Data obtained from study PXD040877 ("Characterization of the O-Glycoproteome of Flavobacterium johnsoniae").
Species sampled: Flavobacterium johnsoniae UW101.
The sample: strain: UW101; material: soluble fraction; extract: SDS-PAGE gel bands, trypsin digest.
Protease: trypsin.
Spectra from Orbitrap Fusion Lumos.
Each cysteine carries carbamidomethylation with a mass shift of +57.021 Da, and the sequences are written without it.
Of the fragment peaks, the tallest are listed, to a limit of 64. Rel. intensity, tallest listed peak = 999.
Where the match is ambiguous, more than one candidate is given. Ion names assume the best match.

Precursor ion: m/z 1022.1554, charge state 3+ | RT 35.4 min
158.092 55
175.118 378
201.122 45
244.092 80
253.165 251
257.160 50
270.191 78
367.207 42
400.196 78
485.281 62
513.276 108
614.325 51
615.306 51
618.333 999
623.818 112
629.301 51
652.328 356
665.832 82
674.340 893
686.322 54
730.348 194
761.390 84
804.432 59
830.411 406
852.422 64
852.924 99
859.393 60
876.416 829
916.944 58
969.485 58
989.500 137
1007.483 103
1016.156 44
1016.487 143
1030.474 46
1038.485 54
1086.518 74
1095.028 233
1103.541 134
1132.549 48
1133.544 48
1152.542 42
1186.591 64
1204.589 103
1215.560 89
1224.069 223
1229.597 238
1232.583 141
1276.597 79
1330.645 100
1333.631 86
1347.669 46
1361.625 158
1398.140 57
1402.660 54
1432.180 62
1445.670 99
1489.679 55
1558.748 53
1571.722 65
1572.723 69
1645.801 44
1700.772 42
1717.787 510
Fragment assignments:
175.12  y1
618.33  y5
830.41  y7
623.82  y10²⁺
1347.67  y11
674.34  y11²⁺
852.42  y14²⁺
916.94  y15²⁺
1038.49  y17²⁺
1095.03  y18²⁺
1152.54  y19²⁺
1276.60  y21²⁺
1398.14  y23²⁺
270.19  b2
513.28  b4
614.33  b5
761.39  b6
876.42  b7
989.50  b8
1103.54  b9
1232.58  b10
1361.63  b11
1489.68  b12
1717.79  b14
859.39  b14²⁺
1224.07  b20²⁺
1445.67  b24²⁺
158.09  y1-NH3
257.16  y2-NH3
969.49  y8-NH3
1132.55  y9-NH3
1229.60  y10-NH3
615.31  y10-NH3²⁺
1330.65  y11-NH3
665.83  y11-NH3²⁺
1558.75  y13-NH3
253.17  b2-NH3
367.21  b3-NH3
1086.52  b9-NH3
1215.56  b10-NH3
1700.77  b14-NH3
485.28  a4
1204.59  a10
1333.63  a11
1016.16  p-H2O³⁺
1016.49  p-NH3³⁺
201.12  int. TV
244.09  int. NE
629.30  int. PYRPD
686.32  int. PYRPDG
852.92  y14²⁺ iso1
1133.54  y9-NH3 iso1
Matches:
1. LRNETFDLNEEQLDTPYRPDGWTVR: firm, 99%
Elemental formula: C134H202N38O45
Intensity explained: 87%
Cleavages seen: 15 of 24
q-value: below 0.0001
From protein: DinB-like domain-containing protein (Fjoh_0486, A5FMQ0)
Precursor neutral mass: 3063.444 Da
Order not shown by the fragments: L1-R2, N3-E4, L13-D14, P16-R18, P19-D20, G21-V24